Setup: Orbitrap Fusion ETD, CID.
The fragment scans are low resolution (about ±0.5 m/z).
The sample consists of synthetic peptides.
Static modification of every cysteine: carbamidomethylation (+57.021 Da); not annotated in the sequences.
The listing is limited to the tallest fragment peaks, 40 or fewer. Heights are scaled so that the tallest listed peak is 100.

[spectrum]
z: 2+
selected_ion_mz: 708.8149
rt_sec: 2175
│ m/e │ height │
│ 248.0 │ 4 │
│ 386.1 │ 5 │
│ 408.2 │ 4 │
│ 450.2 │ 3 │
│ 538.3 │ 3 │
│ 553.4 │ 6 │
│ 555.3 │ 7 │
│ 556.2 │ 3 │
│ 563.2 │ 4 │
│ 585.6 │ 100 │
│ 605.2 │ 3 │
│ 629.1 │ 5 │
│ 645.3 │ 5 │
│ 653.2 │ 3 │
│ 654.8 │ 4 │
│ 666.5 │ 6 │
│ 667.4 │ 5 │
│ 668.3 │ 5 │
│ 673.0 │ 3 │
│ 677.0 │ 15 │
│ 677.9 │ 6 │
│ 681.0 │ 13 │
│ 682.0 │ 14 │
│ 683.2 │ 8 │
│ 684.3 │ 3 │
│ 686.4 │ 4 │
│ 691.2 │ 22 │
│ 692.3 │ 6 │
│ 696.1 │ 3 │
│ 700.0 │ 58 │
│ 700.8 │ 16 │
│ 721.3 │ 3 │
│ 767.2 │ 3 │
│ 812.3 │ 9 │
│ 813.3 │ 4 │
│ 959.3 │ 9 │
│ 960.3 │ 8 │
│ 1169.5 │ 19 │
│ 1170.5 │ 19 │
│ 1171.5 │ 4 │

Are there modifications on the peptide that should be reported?
Affirmative: oxidation on M5.

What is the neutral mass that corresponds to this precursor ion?
M = (m/z − 1.00728) × 2 = 1415.615 Da.

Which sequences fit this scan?
CSPIM[+15.9949]EQFNFK
Chance of being right: 0.99

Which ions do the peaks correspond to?
b2 (248.0); y3 (408.2); y4-NH3 (538.3); y4 (555.3); y4 isotope (556.2); y9++ (585.6); b5 (605.2); p-H2O++ (700.0); y6 (812.3); y6 isotope (813.3); y7 (959.3); y9 (1169.5)

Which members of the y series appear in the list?
y3, y4, y6, y7 and y9.

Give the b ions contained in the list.
b2 and b5.